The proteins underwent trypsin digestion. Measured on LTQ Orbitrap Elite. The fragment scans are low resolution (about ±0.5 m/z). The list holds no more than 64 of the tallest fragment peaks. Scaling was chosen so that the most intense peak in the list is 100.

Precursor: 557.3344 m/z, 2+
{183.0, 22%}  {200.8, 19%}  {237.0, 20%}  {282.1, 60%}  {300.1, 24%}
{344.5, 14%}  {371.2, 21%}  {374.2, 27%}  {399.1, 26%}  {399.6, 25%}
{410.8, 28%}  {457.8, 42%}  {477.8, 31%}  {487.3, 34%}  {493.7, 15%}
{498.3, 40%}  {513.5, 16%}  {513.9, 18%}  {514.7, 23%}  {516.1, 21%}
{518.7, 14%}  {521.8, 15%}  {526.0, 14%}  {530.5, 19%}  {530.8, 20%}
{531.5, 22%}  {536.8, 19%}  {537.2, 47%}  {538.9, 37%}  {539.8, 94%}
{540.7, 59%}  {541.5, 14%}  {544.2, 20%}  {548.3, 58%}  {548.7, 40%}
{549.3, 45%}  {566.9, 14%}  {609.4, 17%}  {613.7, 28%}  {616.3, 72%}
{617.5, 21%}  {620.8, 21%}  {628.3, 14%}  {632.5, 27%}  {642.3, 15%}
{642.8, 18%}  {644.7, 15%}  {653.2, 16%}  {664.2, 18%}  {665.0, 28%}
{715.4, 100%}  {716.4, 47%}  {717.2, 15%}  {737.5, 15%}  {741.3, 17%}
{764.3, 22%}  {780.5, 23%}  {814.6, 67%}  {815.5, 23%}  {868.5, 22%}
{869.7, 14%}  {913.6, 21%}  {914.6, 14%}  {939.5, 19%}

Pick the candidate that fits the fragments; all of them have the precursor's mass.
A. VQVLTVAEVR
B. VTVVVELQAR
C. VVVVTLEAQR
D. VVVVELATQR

(B)

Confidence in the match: 99%
Ion assignments:
300.1	b3
371.2	a4
374.2	y3
487.3	y4
498.3	b5
548.3	prec-H2O++
609.4	b6-H2O
616.3	y5
617.5	y5 13C
715.4	y6
716.4	y6 13C
814.6	y7
815.5	y7 13C
868.5	b8
913.6	y8
914.6	y8 13C
939.5	b9